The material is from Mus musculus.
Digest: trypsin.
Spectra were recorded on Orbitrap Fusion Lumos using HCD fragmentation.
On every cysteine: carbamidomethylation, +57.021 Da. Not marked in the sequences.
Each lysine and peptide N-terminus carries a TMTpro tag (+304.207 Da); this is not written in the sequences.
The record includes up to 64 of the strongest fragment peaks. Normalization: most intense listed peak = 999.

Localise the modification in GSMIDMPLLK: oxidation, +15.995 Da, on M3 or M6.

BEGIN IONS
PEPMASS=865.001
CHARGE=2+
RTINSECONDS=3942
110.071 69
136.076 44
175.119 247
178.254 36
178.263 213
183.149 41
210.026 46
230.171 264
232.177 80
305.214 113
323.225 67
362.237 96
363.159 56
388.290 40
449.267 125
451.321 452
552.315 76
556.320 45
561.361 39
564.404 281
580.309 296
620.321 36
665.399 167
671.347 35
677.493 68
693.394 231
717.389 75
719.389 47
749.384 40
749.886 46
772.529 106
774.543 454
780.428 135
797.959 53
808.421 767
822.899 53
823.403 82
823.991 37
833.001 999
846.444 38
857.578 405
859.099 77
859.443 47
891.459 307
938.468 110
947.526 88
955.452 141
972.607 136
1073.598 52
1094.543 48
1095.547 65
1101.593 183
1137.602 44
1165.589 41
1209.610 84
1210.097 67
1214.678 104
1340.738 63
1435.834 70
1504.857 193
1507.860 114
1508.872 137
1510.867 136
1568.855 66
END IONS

Site: M6. Peptide: GSMIDM(ox)PLLK. The site that agrees with b3 at 580.309, b4 at 693.394 and b5 at 808.421 is M6 and not M3.

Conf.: very high
Fragment matches:
y1 451.321
y2 564.404
y3 677.493
y4 774.543
b1 362.237
b2 449.267
b3 580.309
b4 693.394
b5 808.421
b6 955.452
b8 1165.589
y5-CH4SO 857.578
y6-CH4SO 972.607
b6-CH4SO 891.459
b8-CH4SO 1101.593
b9-CH4SO 1214.678
a3 552.315
a4 665.399
a5 780.428
a8 1137.602
parent-CH4SO(2+) 833.001
intact tag 305.214